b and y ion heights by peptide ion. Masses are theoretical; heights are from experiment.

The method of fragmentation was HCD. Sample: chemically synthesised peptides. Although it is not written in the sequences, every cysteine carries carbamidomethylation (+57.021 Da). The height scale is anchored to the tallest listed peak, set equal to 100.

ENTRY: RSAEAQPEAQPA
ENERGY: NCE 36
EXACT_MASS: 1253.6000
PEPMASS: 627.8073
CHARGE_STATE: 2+
ProductMz | relative abundance | Ion
187.108 | 100 | y2
244.140 | 1 | b2
315.166 | 7 | y3
322.162 | 3 | b6(2+)
370.688 | 2 | b7(2+)
435.209 | 1 | b8(2+)
444.220 | 9 | b4
470.728 | 1 | b9(2+)
515.257 | 11 | b5
583.283 | 1 | b11(2+)
612.299 | 1 | y6
643.316 | 72 | b6
740.357 | 1 | y7
740.369 | 1 | b7
869.411 | 27 | b8
940.437 | 22 | y9
940.448 | 22 | b9
1068.507 | 46 | b10

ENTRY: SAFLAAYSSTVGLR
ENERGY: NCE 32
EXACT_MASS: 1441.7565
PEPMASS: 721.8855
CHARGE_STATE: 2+
ProductMz | relative abundance | Ion
159.076 | 13 | b2
175.119 | 14 | y1
288.203 | 4 | y2
306.145 | 97 | b3
345.224 | 15 | y3
419.229 | 19 | b4
441.738 | 1 | y8(2+)
444.293 | 6 | y4
490.266 | 15 | b5
512.775 | 1 | y10(2+)
545.341 | 8 | y5
561.303 | 8 | b6
632.373 | 24 | y6
678.370 | 1 | y13(2+)
719.405 | 62 | y7
724.366 | 2 | b7
811.398 | 1 | b8
882.468 | 85 | y8
953.505 | 100 | y9
1024.542 | 100 | y10
1137.626 | 23 | y11
1284.695 | 3 | y12

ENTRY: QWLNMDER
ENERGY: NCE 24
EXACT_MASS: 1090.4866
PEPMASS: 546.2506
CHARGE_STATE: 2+
ProductMz | relative abundance | Ion
175.119 | 6 | y1
304.162 | 56 | y2
315.145 | 17 | b2
332.640 | 2 | y5(2+)
389.182 | 17 | y6(2+)
419.188 | 29 | y3
428.229 | 7 | b3
482.221 | 4 | y7(2+)
542.272 | 1 | b4
550.229 | 39 | y4
664.272 | 100 | y5
777.356 | 79 | y6
788.340 | 8 | b6
963.435 | 7 | y7